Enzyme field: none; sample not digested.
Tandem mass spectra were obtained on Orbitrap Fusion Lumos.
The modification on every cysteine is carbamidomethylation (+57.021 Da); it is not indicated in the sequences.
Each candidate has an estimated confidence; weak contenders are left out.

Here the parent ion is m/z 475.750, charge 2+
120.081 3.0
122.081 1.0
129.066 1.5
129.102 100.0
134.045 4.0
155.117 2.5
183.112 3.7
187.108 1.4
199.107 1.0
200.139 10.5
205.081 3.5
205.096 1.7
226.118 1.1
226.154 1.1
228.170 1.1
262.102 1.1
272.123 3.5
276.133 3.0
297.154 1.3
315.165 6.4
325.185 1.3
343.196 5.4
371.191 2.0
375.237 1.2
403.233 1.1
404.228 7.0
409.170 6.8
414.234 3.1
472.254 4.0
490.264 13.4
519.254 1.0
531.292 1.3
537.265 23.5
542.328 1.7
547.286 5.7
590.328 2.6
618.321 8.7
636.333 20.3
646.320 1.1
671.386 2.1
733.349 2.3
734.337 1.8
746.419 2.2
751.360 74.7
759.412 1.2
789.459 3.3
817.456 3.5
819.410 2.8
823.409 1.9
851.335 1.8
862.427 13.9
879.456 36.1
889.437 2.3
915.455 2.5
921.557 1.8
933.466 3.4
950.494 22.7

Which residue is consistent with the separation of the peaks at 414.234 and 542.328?
The interval measures 128.094 and matches lysine (K), residue mass 128.095.

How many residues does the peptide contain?
9 residues in total.

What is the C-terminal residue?
Aspartate [D].

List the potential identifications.
AKDVKFGAD (99%)

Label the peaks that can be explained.
imm. F: 120.08
GA internal: 129.07
y1: 134.05
b2-17: 183.11
b4-17^2: 199.11
b2: 200.14
y2: 205.08
FG internal: 205.10
VK internal: 228.17
y3: 262.10
FGA internal: 276.13
b3-18: 297.15
b3: 315.17
KDV internal: 343.20
VKF internal: 375.24
KFGA internal: 404.23
y4: 409.17
b4: 414.23
DVKF internal: 490.26
y5-18: 519.25
y5: 537.27
b5: 542.33
y6-18: 618.32
y6: 636.33
b6-18: 671.39
y7-18: 733.35
y7-17: 734.34
b7: 746.42
y7: 751.36
a8: 789.46
b8: 817.46
y8-17: 862.43
y8: 879.46
precursor: 950.49

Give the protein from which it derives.
60 kDa heat shock protein, mitochondrial (HSPD1, P10809, Homo sapiens), residues 27 to 35.

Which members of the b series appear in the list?
b2, b3, b4, b5, b7 and b8.

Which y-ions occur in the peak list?
y1, y2, y3, y4, y5, y6, y7 and y8.

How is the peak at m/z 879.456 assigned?
The identity of the m/z 879.456 peak is y8: the last 8 residues (KDVKFGAD), charge 1+.